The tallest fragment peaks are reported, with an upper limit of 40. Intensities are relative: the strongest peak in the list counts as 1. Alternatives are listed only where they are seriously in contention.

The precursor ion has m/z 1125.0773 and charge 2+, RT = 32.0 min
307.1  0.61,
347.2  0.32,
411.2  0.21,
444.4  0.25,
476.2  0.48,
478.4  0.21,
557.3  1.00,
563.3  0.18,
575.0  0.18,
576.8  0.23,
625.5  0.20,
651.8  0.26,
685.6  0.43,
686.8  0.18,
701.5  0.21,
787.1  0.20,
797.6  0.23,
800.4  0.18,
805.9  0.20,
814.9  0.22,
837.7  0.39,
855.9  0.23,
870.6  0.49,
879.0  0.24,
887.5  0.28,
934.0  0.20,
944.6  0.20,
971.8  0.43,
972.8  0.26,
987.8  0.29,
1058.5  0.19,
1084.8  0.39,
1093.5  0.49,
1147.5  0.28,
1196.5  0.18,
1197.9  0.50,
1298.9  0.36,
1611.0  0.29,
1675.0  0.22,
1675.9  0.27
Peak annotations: y3 +VTK 347.2, y6 +KPI 685.6, y8 +GQ 870.6, y9 +T 971.8, y10 +I 1084.8, y11 +L 1197.9, y12 +T 1298.9, y15 +NDM(ox) 1675.0, y16^2+ +V 887.5, b5 476.2, b11-H2O 1147.5, b16-NH3 1675.9, b6-H2O or y5 557.3, y9 iso1 972.8
Rank 1: AMDSAVNDM(ox)TLITGQKPIVTK - high
PTMs: oxidation on M9 | Molecular formula: C95H165N25O33S2 | Theoretical neutral mass: 2248.1443 Da | Intensity explained: 47% | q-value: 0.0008 | Taxon: Ruminiclostridium cellulolyticum

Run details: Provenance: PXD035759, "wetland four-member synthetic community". A four-species synthetic wetland community (cellulolytic fermenter, sulfate reducer, hydrogenotrophic and acetoclastic methanogens) was grown on cellulose for 7 days, with or without daily sulfate addition, to study cross-feeding and the response to sulfate intrusion. Proteolysis: trypsin. Setup: LTQ Orbitrap Elite, HCD. Expect fragment mass errors of up to 0.5 m/z.